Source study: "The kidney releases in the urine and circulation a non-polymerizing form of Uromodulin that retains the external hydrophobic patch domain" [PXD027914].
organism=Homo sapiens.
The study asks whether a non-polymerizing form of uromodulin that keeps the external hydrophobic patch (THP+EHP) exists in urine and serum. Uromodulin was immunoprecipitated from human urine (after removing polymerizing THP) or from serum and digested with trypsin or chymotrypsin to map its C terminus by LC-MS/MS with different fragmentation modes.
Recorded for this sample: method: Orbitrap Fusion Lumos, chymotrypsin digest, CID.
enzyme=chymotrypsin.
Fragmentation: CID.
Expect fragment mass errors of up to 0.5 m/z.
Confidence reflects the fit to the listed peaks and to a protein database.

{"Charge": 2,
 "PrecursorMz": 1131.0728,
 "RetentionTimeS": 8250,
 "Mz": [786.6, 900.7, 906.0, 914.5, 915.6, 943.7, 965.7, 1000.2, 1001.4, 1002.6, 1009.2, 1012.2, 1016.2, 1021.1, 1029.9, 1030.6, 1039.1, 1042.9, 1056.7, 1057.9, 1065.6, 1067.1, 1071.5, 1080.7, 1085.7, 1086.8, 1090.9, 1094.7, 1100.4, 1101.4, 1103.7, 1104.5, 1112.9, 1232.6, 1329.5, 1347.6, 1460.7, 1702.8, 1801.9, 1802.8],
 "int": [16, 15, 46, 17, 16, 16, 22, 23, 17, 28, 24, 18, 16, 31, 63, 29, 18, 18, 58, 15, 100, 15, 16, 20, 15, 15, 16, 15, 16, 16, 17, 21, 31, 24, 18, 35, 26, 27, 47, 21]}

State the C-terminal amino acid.
L/I, that is, leucine or isoleucine.

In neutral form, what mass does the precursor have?
Computed: 2260.131 Da. Method: (m/z − 1.00728) × 2.

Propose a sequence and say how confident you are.
LLDEATSALDTESEKVVQEAL
Probability correct: 0.99

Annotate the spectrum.
y7: 786.6
b9: 914.5
b18²⁺: 965.7
y9: 1002.6
b19-H2O²⁺: 1021.1
b19²⁺: 1029.9
b20-H2O²⁺: 1056.7
b20²⁺ or y20-H2O²⁺: 1065.6
y11: 1232.6
y12: 1347.6
y13: 1460.7
b16: 1702.8
b17: 1801.9
b17 isotope: 1802.8

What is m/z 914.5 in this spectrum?
m/z 914.5 = b9; the first 9 residues (LLDEATSAL), charge 1+.